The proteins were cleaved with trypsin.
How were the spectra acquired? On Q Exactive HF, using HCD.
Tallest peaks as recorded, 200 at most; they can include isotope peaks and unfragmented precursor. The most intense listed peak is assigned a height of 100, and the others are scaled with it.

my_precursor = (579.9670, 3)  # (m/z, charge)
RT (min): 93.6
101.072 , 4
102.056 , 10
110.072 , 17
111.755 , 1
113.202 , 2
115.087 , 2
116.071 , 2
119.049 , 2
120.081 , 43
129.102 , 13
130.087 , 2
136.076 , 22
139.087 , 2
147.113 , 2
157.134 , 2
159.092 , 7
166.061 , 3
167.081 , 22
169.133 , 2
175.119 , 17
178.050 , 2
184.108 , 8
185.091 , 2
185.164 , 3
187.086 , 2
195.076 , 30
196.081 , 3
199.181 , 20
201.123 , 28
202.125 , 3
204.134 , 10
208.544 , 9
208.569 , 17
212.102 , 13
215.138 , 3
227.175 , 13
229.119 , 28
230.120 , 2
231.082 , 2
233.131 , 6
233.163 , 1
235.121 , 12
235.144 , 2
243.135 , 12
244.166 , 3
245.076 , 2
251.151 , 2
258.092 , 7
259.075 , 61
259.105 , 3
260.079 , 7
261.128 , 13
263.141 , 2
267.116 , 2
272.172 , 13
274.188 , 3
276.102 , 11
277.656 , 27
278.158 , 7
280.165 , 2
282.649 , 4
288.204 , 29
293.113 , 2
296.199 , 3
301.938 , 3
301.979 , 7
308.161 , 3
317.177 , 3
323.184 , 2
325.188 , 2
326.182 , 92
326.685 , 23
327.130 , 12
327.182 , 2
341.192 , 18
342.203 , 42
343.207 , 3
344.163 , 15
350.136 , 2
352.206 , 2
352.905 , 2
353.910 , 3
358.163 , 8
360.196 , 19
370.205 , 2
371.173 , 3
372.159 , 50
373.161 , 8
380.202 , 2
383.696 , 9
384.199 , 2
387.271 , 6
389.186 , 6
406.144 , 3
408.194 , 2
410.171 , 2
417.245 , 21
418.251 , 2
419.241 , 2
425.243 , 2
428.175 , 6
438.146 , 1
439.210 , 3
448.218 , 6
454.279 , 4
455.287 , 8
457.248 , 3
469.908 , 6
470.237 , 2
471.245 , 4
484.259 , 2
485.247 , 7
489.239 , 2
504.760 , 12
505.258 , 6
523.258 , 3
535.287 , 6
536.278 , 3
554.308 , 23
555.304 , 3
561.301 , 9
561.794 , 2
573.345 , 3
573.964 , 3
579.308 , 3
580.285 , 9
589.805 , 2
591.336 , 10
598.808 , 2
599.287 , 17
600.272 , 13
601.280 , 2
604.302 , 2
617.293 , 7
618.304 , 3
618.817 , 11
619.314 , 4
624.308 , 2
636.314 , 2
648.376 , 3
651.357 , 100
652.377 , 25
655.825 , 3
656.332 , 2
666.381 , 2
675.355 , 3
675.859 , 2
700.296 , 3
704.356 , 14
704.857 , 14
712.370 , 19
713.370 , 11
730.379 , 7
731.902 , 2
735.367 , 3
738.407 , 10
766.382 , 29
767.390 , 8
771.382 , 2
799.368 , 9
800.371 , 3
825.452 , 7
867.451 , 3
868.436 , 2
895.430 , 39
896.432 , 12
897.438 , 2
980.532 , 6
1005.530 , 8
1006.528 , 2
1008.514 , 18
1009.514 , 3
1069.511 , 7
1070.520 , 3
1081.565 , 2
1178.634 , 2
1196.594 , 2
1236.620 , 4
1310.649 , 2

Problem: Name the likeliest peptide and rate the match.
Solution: QM(ox)LLDLLEDPHEIR (confidence 0.99)

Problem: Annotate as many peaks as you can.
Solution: 101.072 -> a1 | 102.056 -> imm(E) | 110.072 -> imm(H) | 175.119 -> y1 | 199.181 -> int LL-CO | 201.123 -> int LD-CO | 202.125 -> int LD-CO M+1 | 212.102 -> b2-CH4SO | 215.138 -> int LE-CO | 227.175 -> int LL | 229.119 -> int LD | 230.120 -> int LD M+1 | 233.131 -> int M(ox)L-CO | 235.121 -> int PH | 243.135 -> int LE | 245.076 -> int ED | 258.092 -> b2-H2O | 259.075 -> b2-NH3 | 260.079 -> b2-NH3 M+1 | 261.128 -> int M(ox)L | 276.102 -> b2 | 277.656 -> y4(2+) | 278.158 -> y4(2+) M+1 | 288.204 -> y2 | 317.177 -> y5-H2O(2+) | 325.188 -> b3-CH4SO | 326.182 -> y5(2+) | 326.685 -> y5(2+) M+1 | 342.203 -> int LLD | 343.207 -> int LLD M+1 | 358.163 -> int LED | 371.173 -> b3-H2O | 372.159 -> b3-NH3 | 373.161 -> b3-NH3 M+1 | 383.696 -> y6(2+) | 384.199 -> y6(2+) M+1 | 389.186 -> b3 | 417.245 -> y3 | 418.251 -> y3 M+1 | 439.210 -> y7-H2O(2+) | 448.218 -> y7(2+) | 455.287 -> int LLDL | 471.245 -> int DLLE | 484.259 -> b4-H2O | 485.247 -> b4-NH3 | 489.239 -> int M(ox)LLD | 504.760 -> y8(2+) | 505.258 -> y8(2+) M+1 | 554.308 -> y4 | 561.301 -> y9(2+) | 573.964 -> parent-H2O(3+) | 599.287 -> b5-H2O | 600.272 -> b5-NH3 | 601.280 -> b5-NH3 M+1 | 617.293 -> b5 | 618.817 -> y10(2+) | 619.314 -> y10(2+) M+1 | 651.357 -> y5 | 666.381 -> b6-CH4SO | 675.355 -> y11(2+) | 675.859 -> y11(2+) M+1 | 712.370 -> b6-H2O | 713.370 -> b6-H2O M+1 | 730.379 -> b6 | 731.902 -> y12(2+) | 766.382 -> y6 | 767.390 -> y6 M+1 | 825.452 -> b7-H2O | 895.430 -> y7 | 896.432 -> y7 M+1 | 897.438 -> y7 M+2 | 1008.514 -> y8 | 1009.514 -> y8 M+1 | 1236.620 -> y10

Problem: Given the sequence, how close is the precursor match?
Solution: From the calculated m/z, 579.9662, an error of +1.4 ppm follows.

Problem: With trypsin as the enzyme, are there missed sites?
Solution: Count: 0.